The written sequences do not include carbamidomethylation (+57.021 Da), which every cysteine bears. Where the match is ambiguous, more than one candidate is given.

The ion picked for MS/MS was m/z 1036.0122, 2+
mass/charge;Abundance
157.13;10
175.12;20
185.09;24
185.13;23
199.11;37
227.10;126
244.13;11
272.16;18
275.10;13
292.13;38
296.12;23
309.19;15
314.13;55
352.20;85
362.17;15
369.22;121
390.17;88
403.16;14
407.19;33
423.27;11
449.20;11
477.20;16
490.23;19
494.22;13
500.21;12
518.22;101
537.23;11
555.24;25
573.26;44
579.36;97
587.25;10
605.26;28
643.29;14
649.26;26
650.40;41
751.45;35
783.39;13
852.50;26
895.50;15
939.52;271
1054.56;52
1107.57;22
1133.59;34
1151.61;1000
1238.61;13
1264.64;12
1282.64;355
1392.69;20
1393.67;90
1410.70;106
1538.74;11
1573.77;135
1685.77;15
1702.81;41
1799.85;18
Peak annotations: 175.12 -> y1; 369.22 -> y3; 579.36 -> y5; 650.40 -> y6; 751.45 -> y7; 852.50 -> y8; 939.52 -> y9; 1054.56 -> y10; 1151.61 -> y11; 1282.64 -> y12; 1410.70 -> y13; 1573.77 -> y14; 185.13 -> b2; 272.16 -> b3; 1702.81 -> b16; 1799.85 -> b17; 352.20 -> y3-NH3; 1133.59 -> y11-H2O; 1264.64 -> y12-H2O; 1392.69 -> y13-H2O; 1393.67 -> y13-NH3; 1685.77 -> b16-NH3; 157.13 -> a2; 185.09 -> internal SP; 199.11 -> internal PE-CO; 227.10 -> internal PE; 292.13 -> internal YQ; 296.12 -> internal SPE-H2O; 314.13 -> internal SPE; 390.17 -> internal PEY; 477.20 -> internal SPEY; 518.22 -> internal PEYQ; 649.26 -> internal PEYQM
Hits:
* LASPEYQMPDSTTAPLPPR (confidence 99%)
Modifications: none
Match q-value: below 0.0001
Residues whose order the peaks leave open: L1-A2, P4-E5, P15-L16

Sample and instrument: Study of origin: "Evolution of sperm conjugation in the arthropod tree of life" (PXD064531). Experimental condition: organism: Cuerna striata; material: spermatostyles (pooled from several males); extract: SDS-PAGE gel slice, in-gel tryptic digest; fraction: gel slice 3. The peptides result from digestion with trypsin. Instrument = Orbitrap Fusion Lumos.